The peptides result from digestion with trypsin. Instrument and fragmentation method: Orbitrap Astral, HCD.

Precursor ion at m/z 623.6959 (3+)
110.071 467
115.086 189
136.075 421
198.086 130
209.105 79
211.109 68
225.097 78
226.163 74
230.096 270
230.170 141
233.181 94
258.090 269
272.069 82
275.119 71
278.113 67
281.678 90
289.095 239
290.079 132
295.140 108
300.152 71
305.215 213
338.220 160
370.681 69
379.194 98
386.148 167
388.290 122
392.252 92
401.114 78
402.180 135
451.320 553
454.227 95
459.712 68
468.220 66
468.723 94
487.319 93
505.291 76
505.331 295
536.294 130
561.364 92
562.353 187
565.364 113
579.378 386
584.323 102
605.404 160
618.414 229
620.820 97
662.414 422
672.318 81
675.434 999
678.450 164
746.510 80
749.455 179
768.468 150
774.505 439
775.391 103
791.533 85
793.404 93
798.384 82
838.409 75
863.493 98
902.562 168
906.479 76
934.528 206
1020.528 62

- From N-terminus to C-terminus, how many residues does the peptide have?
  It contains 11 residues.

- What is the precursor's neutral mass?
  The neutral mass is 1868.066 Da, from (m/z − 1.00728) × 3.

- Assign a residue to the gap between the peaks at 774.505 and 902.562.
  Gap 128.057: glutamine (Q), residue mass 128.059.

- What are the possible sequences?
  [+304.2071]-SILGVQC[+57.0215]EVQK[+304.2071] [99%]

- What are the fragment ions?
  226.163: y1++
281.678: y2-NH3++
305.215: intact tag
451.320: y1
487.319: b2-H2O
505.331: b2
561.364: y2-H2O
562.353: y2-NH3
579.378: y2
618.414: b3
675.434: b4
678.450: y3
746.510: a5
774.505: b5
902.562: b6

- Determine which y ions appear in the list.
  y1, y2 and y3.

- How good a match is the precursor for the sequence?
  Computed m/z 623.6968, giving -1.5 ppm error.

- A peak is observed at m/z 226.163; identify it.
  Peak at m/z 226.163, assigned y1++: the last residue (K), charge 2+.